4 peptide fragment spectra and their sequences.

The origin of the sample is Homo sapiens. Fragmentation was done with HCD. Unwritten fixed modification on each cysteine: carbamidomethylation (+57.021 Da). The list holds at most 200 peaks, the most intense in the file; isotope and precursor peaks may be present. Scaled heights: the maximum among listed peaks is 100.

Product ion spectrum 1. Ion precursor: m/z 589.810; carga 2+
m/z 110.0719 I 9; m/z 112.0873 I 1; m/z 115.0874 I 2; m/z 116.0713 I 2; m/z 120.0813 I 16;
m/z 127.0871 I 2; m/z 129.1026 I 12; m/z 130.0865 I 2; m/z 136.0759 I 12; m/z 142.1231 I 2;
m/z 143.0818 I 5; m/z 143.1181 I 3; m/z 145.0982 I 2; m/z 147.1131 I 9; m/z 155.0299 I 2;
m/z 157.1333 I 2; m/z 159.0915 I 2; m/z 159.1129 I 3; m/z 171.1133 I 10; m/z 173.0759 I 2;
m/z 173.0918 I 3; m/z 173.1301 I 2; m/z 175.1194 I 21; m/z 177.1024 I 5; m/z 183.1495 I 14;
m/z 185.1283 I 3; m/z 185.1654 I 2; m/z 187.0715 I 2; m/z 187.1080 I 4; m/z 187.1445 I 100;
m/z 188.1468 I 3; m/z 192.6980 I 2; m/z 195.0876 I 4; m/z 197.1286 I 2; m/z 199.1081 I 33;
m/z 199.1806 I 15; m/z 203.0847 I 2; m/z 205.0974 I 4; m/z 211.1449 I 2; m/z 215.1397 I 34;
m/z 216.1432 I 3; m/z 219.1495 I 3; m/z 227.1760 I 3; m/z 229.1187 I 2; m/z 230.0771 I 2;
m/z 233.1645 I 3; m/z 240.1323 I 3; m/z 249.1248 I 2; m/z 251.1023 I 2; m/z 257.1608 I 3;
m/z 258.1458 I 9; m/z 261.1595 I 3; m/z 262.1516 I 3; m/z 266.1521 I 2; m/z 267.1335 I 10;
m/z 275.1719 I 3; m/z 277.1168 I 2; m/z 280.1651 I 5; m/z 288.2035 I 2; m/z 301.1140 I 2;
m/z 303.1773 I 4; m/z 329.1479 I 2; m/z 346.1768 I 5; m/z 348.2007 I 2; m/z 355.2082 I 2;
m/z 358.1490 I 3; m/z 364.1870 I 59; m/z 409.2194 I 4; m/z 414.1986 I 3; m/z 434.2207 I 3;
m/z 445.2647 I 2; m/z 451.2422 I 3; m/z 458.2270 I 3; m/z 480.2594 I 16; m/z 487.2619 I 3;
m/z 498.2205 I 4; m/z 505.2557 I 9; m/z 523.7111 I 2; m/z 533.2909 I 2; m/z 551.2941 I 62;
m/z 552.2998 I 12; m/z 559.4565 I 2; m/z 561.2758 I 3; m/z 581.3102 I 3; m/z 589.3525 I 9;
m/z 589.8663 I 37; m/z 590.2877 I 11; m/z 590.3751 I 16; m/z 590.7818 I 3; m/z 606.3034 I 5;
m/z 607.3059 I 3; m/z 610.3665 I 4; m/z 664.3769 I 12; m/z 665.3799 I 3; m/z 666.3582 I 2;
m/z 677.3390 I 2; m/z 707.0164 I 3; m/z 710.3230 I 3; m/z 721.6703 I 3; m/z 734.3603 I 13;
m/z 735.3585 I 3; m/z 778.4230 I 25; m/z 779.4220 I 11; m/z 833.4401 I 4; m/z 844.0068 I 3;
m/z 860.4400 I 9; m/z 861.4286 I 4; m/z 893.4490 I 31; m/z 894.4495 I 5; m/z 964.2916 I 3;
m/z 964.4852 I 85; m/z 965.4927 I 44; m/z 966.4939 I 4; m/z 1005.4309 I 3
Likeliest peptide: TLADNIAAFSR, probability 90%
Modifications: none
Protein: 2-Hydroxyacid oxidase 1 (HAO1, Q9UJM8)
Residues: 36-46
Organism: Homo sapiens
Observed mass: 1177.605 Da
Order not shown by the fragments: T1-L2
Ions assigned: a2 187.14, y9 964.49, y5 551.29, y9 M+1 965.49, b2 215.14, y8 893.45, y7 778.42, y1 175.12, imm. F 120.08, y4 480.26, y6 664.38, y5 M+1 552.30, y7 M+1 779.42, internal AA 143.08, y8 M+1 894.45, b5-NH3 498.22, y3 409.22, y9 M+2 966.49, y6 M+1 665.38, internal LA 185.13, a2 M+1 188.15, internal LADN 414.20, b2 M+1 216.14, y2 262.15, internal DN 230.08, internal AA-CO 115.09, b2-H2O 197.13, internal ADN 301.11, internal AD 187.07, internal LA-CO 157.13, imm. R-NH3 112.09

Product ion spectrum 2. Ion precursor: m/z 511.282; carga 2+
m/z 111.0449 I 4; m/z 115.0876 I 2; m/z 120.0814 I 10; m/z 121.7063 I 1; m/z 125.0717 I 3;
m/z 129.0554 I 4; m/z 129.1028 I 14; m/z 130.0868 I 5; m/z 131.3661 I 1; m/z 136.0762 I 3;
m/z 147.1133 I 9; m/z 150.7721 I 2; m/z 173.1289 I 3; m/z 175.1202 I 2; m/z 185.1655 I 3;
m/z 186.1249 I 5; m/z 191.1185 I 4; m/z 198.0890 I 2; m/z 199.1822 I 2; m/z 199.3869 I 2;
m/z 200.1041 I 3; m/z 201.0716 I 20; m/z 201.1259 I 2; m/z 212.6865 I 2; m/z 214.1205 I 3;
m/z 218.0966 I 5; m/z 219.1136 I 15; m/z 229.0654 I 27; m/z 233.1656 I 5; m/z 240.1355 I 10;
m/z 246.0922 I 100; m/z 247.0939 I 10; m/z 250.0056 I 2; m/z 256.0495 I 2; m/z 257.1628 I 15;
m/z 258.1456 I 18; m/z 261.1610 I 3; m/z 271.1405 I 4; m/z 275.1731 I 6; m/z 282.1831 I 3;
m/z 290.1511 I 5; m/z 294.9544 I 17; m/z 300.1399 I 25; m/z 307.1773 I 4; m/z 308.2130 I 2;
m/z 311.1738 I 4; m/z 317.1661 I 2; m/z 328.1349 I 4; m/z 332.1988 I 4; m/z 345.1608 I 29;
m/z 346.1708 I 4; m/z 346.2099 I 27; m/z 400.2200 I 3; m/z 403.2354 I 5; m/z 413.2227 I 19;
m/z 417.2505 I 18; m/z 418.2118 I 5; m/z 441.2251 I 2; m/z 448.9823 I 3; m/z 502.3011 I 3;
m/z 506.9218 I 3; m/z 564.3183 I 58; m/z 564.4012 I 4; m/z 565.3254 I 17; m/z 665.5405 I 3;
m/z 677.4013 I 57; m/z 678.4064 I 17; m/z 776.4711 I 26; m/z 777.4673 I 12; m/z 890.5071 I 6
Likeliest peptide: MNVIFAAQK, probability 99%
Modifications: none
Protein: General transcription factor IIH subunit 3 (GTF2H3, Q13889)
Residues: 178-186
Organism: Homo sapiens
Observed mass: 1020.549 Da
Order not shown by the fragments: none
Ions assigned: b2 246.09, y5 564.32, y6 677.40, b3 345.16, y3 346.21, b2-NH3 229.07, y7 776.47, y2-NH3 258.15, y4 417.25, y5 M+1 565.33, y6 M+1 678.41, internal FA 219.11, y2-H2O 257.16, y1-H2O 129.10, y7 M+1 777.47, b2 M+1 247.09, imm. F 120.08, y1 147.11, y8 890.51, y2 275.17, internal NV-CO 186.12, y1-NH3 130.09, internal FAAQ 418.21, internal IFAA 403.24, internal FAA 290.15, internal IF-CO 233.17, a2 218.10, internal IFA 332.20, internal AAQ 271.14, b3-NH3 328.13, internal FA-CO 191.12, y4-NH3 400.22, internal IF 261.16, internal NV 214.12, internal AQ 200.10, a3 317.17

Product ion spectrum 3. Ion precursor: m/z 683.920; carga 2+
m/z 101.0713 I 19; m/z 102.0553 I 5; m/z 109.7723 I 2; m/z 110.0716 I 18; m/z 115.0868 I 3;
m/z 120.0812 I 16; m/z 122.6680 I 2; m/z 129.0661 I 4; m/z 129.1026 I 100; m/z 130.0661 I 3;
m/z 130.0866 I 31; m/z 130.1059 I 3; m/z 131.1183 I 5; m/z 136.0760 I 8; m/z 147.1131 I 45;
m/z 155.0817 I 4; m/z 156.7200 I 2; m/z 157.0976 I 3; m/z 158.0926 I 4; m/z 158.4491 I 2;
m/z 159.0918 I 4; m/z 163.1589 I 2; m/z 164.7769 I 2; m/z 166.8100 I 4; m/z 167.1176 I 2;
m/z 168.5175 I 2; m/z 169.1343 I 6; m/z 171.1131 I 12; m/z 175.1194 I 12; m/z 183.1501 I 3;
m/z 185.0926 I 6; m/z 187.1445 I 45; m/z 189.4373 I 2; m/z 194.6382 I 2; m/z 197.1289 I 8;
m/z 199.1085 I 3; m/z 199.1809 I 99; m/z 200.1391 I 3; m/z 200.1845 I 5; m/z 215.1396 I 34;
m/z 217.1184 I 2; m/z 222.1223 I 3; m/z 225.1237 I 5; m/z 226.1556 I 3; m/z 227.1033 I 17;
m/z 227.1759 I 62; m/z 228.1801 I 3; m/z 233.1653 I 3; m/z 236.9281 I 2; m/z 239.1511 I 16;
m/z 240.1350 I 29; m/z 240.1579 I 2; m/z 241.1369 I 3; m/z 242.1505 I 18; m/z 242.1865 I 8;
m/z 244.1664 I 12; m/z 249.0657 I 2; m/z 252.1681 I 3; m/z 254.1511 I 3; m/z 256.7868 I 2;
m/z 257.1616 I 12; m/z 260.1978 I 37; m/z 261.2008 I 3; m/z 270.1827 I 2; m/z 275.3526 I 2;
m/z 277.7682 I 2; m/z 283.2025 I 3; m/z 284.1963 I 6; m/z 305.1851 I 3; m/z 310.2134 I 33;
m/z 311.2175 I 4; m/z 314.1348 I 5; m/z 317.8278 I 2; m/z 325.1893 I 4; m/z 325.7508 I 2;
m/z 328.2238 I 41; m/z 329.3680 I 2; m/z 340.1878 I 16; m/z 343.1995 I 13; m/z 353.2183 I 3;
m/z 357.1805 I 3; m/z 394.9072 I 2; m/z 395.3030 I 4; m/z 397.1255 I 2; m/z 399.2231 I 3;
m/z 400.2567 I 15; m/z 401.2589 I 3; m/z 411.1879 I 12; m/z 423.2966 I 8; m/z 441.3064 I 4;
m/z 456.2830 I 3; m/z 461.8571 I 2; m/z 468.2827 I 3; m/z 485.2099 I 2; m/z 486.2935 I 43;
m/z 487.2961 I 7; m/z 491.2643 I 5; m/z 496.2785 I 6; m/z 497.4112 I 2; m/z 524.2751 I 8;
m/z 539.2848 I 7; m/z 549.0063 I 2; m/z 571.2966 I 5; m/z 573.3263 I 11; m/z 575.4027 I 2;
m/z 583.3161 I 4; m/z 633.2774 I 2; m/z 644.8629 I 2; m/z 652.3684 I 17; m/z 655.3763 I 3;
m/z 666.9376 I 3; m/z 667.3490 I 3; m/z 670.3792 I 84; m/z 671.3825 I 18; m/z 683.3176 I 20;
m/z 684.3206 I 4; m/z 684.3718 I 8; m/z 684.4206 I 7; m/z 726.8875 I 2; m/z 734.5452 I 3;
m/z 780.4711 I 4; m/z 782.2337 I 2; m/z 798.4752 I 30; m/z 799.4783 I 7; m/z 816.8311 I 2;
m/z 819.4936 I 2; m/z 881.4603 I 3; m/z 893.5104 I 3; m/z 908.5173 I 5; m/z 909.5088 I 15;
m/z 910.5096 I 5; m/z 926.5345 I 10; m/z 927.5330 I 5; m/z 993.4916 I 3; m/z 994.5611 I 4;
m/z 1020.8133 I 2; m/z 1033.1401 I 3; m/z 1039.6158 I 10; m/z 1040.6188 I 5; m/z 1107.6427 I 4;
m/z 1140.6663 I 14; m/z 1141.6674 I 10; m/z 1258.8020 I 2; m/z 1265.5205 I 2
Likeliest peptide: LLTLQKPSPELK, probability 99%
Modifications: none
Protein: Talin-1 (TLN1, Q9Y490)
Residues: 2255-2266
Organism: Homo sapiens
Observed mass: 1365.825 Da
Order not shown by the fragments: P9-E10
Ions assigned: y1-H2O 129.10, a2 199.18, y6 670.38, b2 227.18, y1 147.11, internal LT-CO 187.14, y4 486.29, b3 328.22, y2 260.20, internal LT 215.14, b3-H2O 310.21, y1-NH3 130.09, y7 798.48, imm. Q 101.07, y6 M+1 671.38, internal LQ 242.15, internal PE 227.10, y6-H2O 652.37, internal PEL 340.19, y8-NH3 909.51, y10 1140.67, internal TLQ 343.20, internal QK 257.16, internal PSPE 411.19, y5 573.33, y8 926.53, y10 M+1 1141.67, y9 1039.62, y2-H2O 242.19, b4-H2O 423.30, internal PSPEL 524.28, internal LT-H2O 197.13, y7 M+1 799.48, y4 M+1 487.30, internal PS 185.09, y8-NH3 M+1 910.51, a2 M+1 200.18, internal SPE 314.13, imm. E 102.06, y8 M+1 927.53, y8-H2O 908.52, y9 M+1 1040.62, b10 1107.64, y7-H2O 780.47, b4 441.31, internal TLQ-H2O 325.19, b3-H2O M+1 311.22, internal KP 226.16, internal LTLQ 456.28, internal PE-CO 199.11, b2 M+1 228.18, y1-H2O M+1 130.11, y2 M+1 261.20, y4-H2O 468.28, internal PS-CO 157.10

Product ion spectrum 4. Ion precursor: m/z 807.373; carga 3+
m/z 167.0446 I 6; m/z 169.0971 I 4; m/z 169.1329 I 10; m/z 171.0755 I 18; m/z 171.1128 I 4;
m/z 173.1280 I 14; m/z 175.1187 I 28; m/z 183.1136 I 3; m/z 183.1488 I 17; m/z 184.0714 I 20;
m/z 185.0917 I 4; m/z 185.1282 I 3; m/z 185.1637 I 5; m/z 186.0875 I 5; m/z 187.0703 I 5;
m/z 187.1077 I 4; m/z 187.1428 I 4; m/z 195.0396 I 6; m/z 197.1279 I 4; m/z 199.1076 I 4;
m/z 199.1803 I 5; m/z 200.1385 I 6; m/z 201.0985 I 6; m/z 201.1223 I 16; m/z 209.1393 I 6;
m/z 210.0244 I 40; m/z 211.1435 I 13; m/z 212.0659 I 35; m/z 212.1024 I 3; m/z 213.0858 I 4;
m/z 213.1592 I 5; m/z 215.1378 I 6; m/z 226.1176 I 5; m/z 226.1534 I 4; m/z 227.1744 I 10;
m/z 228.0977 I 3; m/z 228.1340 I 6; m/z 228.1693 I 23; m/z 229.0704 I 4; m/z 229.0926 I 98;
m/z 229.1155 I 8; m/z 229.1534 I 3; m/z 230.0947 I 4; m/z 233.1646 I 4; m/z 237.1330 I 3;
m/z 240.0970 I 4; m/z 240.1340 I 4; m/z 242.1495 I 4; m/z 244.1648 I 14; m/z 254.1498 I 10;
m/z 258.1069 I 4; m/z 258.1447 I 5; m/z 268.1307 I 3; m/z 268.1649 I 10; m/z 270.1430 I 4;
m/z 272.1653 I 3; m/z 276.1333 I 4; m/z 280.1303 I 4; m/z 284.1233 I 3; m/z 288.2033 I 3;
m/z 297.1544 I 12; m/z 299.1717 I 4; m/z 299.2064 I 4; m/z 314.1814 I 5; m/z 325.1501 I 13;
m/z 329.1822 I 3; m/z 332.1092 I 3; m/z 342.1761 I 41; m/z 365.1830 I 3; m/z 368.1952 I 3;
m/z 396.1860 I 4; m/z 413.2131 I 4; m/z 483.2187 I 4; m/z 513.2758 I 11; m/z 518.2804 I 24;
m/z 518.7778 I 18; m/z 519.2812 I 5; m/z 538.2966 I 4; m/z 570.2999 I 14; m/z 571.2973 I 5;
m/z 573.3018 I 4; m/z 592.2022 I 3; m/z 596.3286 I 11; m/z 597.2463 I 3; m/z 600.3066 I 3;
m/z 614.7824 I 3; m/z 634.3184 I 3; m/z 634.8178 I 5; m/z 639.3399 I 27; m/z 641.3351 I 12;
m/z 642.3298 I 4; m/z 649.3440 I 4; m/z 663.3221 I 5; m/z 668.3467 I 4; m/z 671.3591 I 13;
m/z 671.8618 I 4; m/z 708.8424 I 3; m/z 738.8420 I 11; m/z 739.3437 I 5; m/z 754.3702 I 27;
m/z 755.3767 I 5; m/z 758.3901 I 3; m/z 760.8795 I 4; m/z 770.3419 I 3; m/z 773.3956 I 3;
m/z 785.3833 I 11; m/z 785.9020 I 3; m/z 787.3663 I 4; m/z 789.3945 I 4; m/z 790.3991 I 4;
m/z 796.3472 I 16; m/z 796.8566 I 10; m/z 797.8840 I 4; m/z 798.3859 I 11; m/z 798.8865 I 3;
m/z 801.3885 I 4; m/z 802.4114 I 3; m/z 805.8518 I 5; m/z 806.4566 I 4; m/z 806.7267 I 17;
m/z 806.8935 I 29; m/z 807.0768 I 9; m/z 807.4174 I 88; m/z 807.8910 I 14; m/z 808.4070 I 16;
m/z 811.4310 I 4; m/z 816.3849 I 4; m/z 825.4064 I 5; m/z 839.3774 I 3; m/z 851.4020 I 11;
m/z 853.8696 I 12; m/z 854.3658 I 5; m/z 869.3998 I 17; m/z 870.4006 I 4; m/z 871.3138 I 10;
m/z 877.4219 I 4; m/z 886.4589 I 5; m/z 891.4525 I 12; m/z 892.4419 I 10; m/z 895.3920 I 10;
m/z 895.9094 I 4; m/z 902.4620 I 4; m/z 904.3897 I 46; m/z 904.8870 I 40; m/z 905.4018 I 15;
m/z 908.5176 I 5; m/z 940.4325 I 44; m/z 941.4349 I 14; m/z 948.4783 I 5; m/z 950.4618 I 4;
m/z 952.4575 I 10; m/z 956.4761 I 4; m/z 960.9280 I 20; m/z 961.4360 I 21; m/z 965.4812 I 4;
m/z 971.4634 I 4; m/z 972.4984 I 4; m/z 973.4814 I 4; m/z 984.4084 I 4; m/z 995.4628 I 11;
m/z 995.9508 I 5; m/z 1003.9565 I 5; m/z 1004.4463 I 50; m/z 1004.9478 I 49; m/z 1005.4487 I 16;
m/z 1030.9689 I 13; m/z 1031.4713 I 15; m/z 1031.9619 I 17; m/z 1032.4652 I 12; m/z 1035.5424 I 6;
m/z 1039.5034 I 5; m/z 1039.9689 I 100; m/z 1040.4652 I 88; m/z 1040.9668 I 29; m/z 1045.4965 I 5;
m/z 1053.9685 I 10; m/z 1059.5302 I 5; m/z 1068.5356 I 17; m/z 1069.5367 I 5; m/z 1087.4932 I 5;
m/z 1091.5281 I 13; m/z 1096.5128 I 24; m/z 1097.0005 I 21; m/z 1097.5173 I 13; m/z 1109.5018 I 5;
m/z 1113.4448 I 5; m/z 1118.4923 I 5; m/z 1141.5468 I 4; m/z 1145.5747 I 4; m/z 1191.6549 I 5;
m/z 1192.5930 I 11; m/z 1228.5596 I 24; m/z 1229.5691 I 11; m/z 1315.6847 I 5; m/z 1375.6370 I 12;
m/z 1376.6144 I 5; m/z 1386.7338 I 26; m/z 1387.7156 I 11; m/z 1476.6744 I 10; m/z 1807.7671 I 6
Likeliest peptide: NNIASITDDTFCKAN[Deamidated]DTSYIR, probability 99%
Modifications: deamidation on N15
Protein: Mimecan (OGN, P20774)
Residues: 244-264
Organism: Homo sapiens
Observed mass: 2419.097 Da
Order not shown by the fragments: S18-Y19
Ions assigned: y18++ 1039.97, b2 229.09, y18++ M+1 1040.47, y17++ 1004.45, y17++ M+1 1004.95, y15++ 904.39, y8 940.43, b3 342.18, y15++ M+1 904.89, b2-NH3 212.07, y18++ M+2 1040.97, y1 175.12, y5 639.34, y6 754.37, y19++ 1096.51, y10 1228.56, y16++ M+1 961.44, y16++ 960.93, y9 1068.54, y7 869.40, y13++ 796.35, y17++ M+2 1005.45, internal SI 201.12, y18-H2O++ M+1 1031.47, y8 M+1 941.43, internal SI-CO 173.13, y18-H2O++ 1030.97, b3-NH3 325.15, y11 1375.64, y14++ 853.87, y10 M+1 1229.57, y12++ 738.84, y12 1476.67, y15-H2O++ 895.39, internal IT 215.14, internal NI 228.13, a2 201.10, internal KA 200.14, y15 1807.77, y9 M+1 1069.54, a3 314.18, y17-NH3++ 995.95, y19-H2O++ 1087.49, y14++ M+1 854.37, internal AN[Deamidated] 187.07, y12++ M+1 739.34, y6 M+1 755.38, internal IT-CO 187.14, b2 M+1 230.09, b4 413.21, y7 M+1 870.40, internal IT-H2O 197.13, b5-NH3 483.22, b4-NH3 396.19, y4 538.30, internal NIA 299.17, internal IA 185.13, internal SI-H2O 183.11, y2 288.20, internal TDD 332.11, y10++ 614.78